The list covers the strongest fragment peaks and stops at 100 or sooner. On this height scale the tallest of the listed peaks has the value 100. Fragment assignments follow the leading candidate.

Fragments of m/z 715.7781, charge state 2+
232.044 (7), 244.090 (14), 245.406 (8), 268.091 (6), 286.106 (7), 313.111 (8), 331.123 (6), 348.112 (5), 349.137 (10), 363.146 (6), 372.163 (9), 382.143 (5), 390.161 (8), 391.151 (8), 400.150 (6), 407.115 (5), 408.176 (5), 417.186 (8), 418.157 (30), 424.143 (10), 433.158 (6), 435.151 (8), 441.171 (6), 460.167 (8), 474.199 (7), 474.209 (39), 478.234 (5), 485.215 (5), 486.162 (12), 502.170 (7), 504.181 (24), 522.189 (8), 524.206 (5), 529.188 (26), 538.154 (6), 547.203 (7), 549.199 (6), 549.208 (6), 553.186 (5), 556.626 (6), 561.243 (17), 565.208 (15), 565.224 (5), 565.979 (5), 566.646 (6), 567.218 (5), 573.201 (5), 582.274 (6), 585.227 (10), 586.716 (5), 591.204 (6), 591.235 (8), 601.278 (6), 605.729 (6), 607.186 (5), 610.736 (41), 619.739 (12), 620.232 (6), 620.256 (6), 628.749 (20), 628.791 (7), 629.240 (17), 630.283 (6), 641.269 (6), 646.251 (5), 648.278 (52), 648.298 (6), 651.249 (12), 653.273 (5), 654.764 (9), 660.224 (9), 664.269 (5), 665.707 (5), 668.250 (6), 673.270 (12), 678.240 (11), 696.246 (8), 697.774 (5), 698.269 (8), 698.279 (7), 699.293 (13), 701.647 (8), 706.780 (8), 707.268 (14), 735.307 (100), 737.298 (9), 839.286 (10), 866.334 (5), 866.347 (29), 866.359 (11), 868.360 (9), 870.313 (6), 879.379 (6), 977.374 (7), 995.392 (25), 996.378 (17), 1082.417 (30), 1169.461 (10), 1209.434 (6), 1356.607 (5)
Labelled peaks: y(4) (417.186) | y(5) (474.209) | y(6) (561.243) | y(7) (648.278) | y(8) (735.307) | y(9) (866.347) | y(10) (995.392) | y(11) (1082.417) | y(12) (1169.461) | y(12)^2 (585.227) | y(13)^2 (628.749) | b(4) (349.137) | b(6) (565.208) | b(7) (696.246) | b(9) (870.313) | y(10)-H2O (977.374) | y(13)-H2O^2 (619.739) | b(3)-H2O (244.090) | b(4)-H2O (331.123) | b(5)-H2O (418.157) | b(6)-H2O (547.203) | b(7)-H2O (678.240) | precursor-H2O^2 (706.780) | precursor-NH3^2 (707.268)
Best hit: SSSSSEMSSSGGHFG [0.99]
PTMs: none
Monoisotopic mass: 1429.5416 Da
Error: +0.0 ppm
Share of listed intensity explained: 44%
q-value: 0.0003
Protein match: Seminal vesicle secretory protein 5 (Svs5, P30933)
Taxon: Mus musculus
Neutral mass: 1429.542 Da
Residues whose order the peaks leave open: G12-G15

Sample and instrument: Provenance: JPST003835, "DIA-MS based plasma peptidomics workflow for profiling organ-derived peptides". The origin of the sample is Mus musculus. Conditions of this sample: material: muscle; extract: endogenous peptide extract. The workflow contained no protease digestion step. Note that the instrument was timsTOF HT.